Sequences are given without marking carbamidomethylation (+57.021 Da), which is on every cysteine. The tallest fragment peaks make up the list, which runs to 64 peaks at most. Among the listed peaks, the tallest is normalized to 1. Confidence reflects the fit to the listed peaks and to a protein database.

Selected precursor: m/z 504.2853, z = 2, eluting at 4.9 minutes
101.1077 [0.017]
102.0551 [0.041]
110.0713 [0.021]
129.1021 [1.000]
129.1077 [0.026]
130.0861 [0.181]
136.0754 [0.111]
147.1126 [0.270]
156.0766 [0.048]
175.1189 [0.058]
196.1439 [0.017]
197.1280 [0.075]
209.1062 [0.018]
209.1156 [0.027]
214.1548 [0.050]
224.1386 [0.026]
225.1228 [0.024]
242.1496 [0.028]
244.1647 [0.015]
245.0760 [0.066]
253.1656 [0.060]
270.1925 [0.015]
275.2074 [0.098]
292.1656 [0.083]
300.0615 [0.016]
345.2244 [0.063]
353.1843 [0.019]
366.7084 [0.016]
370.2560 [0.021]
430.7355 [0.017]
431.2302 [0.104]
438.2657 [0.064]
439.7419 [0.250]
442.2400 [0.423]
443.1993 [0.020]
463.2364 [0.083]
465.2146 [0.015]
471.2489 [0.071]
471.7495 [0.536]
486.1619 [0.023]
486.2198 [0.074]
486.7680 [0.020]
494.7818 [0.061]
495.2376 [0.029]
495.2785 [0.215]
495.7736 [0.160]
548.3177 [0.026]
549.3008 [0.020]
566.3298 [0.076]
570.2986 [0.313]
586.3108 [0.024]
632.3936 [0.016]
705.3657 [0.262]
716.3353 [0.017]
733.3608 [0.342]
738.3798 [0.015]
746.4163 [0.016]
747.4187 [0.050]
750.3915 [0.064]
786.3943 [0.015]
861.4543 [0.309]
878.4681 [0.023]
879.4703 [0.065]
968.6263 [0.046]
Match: LRGN[Deamidated]QYKK
ID confidence: secure
Elemental formula: C44H74N14O13; Calculated monoisotopic mass: 1006.5560 Da; Matched intensity: 66%; Bonds covered: 5 of 7; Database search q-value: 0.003; Organism: Homo sapiens; Order taken from the database: L1-R2, G3-N4
Fragment matches:
101.1077 → imm. K
129.1021 → y1-H2O+
130.0861 → y1-NH3+
136.0754 → imm. Y
147.1126 → y1+
253.1656 → b2-NH3+
270.1925 → b2+
275.2074 → y2+
292.1656 → internal YK
431.2302 → b7++
438.2657 → y3+
442.2400 → b4+
495.2785 → precursor-H2O++
495.7736 → precursor-NH3++
548.3177 → y4-H2O+
549.3008 → y4-NH3+
566.3298 → y4+
570.2986 → b5+
705.3657 → a6+
716.3353 → b6-NH3+
733.3608 → b6+
738.3798 → y6+
861.4543 → b7+

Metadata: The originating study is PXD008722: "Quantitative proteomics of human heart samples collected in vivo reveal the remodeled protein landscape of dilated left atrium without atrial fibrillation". Sampled organism(s): Homo sapiens. Sample details: material: right atrium biopsy; clinical group: mitral valve regurgitation; fraction: 9. Protease used: trypsin. Spectra from Q Exactive, fragmentation method HCD.